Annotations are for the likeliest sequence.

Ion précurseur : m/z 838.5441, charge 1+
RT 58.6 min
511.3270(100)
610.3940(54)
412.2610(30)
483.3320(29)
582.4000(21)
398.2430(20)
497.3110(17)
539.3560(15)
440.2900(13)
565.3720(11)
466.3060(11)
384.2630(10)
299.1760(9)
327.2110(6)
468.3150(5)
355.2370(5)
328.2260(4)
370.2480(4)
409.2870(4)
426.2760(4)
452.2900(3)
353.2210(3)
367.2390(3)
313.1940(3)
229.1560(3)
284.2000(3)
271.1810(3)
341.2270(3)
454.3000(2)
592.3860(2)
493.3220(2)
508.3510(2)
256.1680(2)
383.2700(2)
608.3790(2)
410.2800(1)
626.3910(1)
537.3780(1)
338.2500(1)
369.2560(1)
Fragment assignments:
* 229.16 = y2
* 328.23 = y3
* 626.39 = y7
* 284.20 = b3
* 355.24 = b4
* 412.26 = b5
* 511.33 = b6
* 610.39 = b7
* 409.29 = y4-H2O
* 493.32 = b6-H2O
* 592.39 = b7-H2O
* 384.26 = a5
* 483.33 = a6
* 582.40 = a7
* 256.17 = int. LAA
* 299.18 = int. AAGV
* 313.19 = int. LAAG
* 327.21 = int. AGVV
* 353.22 = int. GVVP
Sequences that fit:
#1 VLAAGVVPL: fairly confident, 90%
#2 LVAQVVPI: doubtful, 5%
Another sequence also explains some of the peaks.
Formula: C40H71N9O10
Calculated mass: 837.5324 Da
Mass error: +5.3 ppm
Explained intensity: 70%
Bonds covered: 6 of 8
Neutral mass: 837.537 Da

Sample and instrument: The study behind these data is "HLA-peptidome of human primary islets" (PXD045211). organism=Homo sapiens. Sample conditions: material: pancreatic islets; clinical group: non-diabetic donor; treatment: none (untreated); extract: HLA class I-bound peptides (W6/32 immunoprecipitation). These peptides were analyzed without prior protease digestion. The spectra were recorded on timsTOF SCP.